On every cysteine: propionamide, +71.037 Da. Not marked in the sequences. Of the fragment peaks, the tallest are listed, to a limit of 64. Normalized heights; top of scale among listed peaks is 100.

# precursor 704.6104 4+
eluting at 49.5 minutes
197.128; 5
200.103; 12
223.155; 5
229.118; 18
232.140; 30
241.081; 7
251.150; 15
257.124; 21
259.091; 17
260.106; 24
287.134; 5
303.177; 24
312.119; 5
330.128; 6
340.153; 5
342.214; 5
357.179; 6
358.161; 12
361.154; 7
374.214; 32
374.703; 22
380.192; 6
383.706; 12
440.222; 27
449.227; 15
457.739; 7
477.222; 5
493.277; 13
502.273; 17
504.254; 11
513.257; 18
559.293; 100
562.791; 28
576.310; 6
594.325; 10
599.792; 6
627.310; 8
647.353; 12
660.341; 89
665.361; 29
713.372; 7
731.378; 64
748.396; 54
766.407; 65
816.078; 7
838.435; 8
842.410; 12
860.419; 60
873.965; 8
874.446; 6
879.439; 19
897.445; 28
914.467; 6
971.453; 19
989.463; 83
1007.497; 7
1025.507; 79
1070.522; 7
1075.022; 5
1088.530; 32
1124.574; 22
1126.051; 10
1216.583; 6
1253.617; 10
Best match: AQGLPVTCEVAPHHLFLNREDLER [90%]
Mods: only the fixed ones; Chemical formula: C123H195N37O37S; Calculated mass: 2814.4235 Da; Protein match: Multifunctional protein CAD (Cad, B2RQC6); Protein positions: 1629-1652
Labelled peaks: 200.10 is b(2) | 257.12 is b(3) | 287.13 is y(2)-17 | 559.29 is y(13)^3 | 816.08 is y(20)^3 | 838.44 is y(13)^2

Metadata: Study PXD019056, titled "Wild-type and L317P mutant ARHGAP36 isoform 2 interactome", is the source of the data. The sample analysed here came from Mus musculus. Conditions of this sample: strain: NIH-3T3; material: fibroblast cells; treatment: retroviral transduction of ARHGAP36-LAP; time: 24 hours after transduction; medium: DMEM with 10% calf serum; extract: LAP tandem affinity purification (anti-GFP and S-protein beads), on-bead digest. The digestion used trypsin.